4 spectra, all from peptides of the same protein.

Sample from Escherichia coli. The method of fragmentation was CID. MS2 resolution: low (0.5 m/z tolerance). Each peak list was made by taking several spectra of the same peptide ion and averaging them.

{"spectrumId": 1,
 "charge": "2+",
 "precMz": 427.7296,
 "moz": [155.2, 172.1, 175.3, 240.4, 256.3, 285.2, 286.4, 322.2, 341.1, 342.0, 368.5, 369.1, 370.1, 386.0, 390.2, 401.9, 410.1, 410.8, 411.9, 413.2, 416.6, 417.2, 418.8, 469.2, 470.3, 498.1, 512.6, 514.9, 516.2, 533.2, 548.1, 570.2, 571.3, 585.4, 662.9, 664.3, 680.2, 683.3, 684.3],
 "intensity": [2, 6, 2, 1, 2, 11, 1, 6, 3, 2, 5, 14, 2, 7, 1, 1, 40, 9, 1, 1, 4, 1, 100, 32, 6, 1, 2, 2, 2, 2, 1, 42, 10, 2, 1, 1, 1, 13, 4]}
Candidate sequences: {"GNLTFFR": "firm"}
Peak assignments: 175.3 y1 | 322.2 y2 | 469.2 y3 | 570.2 y4 | 683.3 y5 | 172.1 b2 | 285.2 b3 | 386.0 b4 | 533.2 b5 | 369.1 b4-17 | 418.8 prec-18(2+) | 370.1 b4-17 isotope | 470.3 y3 isotope | 571.3 y4 isotope | 684.3 y5 isotope

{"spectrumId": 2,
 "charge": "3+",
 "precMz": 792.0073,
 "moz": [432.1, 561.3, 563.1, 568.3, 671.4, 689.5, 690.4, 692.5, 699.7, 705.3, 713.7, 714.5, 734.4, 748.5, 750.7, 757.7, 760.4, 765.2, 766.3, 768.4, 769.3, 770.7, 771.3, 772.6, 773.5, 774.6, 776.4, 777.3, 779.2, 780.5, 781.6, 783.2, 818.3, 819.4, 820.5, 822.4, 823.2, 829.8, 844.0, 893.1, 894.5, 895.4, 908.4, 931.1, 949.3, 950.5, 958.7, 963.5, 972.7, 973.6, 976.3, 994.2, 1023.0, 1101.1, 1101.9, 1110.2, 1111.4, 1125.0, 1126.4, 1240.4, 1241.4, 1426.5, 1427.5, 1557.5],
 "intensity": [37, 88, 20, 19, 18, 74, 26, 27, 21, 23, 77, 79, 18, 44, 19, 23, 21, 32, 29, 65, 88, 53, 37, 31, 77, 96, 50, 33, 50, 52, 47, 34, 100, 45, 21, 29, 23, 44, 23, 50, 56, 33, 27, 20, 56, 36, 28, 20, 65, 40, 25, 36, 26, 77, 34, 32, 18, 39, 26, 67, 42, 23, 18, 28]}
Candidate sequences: {"(+42.01)-IGEVHDGAATMDWMEQEQER": "firm"}
Peak assignments: 432.1 y3 | 561.3 y4 | 689.5 y5 | 818.3 y6 | 949.3 y7 | 568.3 y8(2+) | 1110.2 y19(2+) | 563.1 b11(2+) | 713.7 b13(2+) | 779.2 b14(2+) | 671.4 y5-18 | 690.4 y5 isotope | 819.4 y6 isotope

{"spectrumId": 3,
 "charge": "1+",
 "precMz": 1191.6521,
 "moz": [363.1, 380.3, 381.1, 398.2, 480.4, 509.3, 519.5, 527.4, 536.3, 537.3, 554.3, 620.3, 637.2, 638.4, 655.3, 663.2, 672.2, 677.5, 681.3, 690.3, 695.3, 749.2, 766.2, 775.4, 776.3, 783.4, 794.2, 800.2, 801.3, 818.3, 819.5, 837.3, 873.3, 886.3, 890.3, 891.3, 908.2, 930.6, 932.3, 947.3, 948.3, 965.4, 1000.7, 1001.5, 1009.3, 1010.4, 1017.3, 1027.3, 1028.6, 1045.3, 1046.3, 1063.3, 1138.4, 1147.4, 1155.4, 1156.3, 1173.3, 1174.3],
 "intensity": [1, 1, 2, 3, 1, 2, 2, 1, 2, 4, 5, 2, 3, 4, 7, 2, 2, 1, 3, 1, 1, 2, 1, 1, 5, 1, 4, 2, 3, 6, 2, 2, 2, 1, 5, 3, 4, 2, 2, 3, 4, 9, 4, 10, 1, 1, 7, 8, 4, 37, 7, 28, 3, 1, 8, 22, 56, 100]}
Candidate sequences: {"ILFYTGVNHK": "firm"}
Peak assignments: 965.4 y8 | 1045.3 b9 | 620.3 b5-18 | 1027.3 b9-18 | 1173.3 prec-18 | 1046.3 b9 isotope

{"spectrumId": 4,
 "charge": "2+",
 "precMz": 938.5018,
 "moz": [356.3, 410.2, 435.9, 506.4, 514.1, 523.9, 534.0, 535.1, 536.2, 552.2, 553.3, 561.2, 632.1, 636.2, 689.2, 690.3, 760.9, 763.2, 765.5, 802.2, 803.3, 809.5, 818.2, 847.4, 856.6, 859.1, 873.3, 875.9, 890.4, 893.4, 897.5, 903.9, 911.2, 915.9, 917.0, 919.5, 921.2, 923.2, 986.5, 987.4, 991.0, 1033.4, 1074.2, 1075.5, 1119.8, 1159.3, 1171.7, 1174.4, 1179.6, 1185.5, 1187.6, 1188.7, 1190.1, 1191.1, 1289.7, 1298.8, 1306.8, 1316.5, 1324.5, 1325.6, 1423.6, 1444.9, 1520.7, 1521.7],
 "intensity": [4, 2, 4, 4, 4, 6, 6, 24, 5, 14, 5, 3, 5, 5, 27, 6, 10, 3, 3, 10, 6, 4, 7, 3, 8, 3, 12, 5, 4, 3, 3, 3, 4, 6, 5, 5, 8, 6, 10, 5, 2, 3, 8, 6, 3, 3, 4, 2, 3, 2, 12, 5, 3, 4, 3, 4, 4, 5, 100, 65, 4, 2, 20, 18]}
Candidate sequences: {"LGANPVPLQLAIGAEEHF": "firm"}
Peak assignments: 561.2 y4 | 689.2 y6 | 802.2 y7 | 873.3 y8 | 1324.5 y12 | 1423.6 y13 | 1520.7 y14 | 760.9 y14(2+) | 552.2 b6 | 890.4 b9 | 1187.6 b12 | 535.1 b6-17 | 986.5 b10-17 or y9 | 536.2 b6-17 isotope | 553.3 b6 isotope | 690.3 y6 isotope | 803.3 y7 isotope | 1188.7 b12 isotope | 1325.6 y12 isotope | 1521.7 y14 isotope

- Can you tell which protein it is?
  Elongation factor G (fusA, P0A6M8).

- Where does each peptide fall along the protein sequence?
  ILFYTGVNHK (30-39), IGEVHDGAATMDWMEQEQER (40-59), LGANPVPLQLAIGAEEHF (162-179), GNLTFFR (331-337).

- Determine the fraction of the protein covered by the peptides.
  That is 55 of 704 residues, so 8%.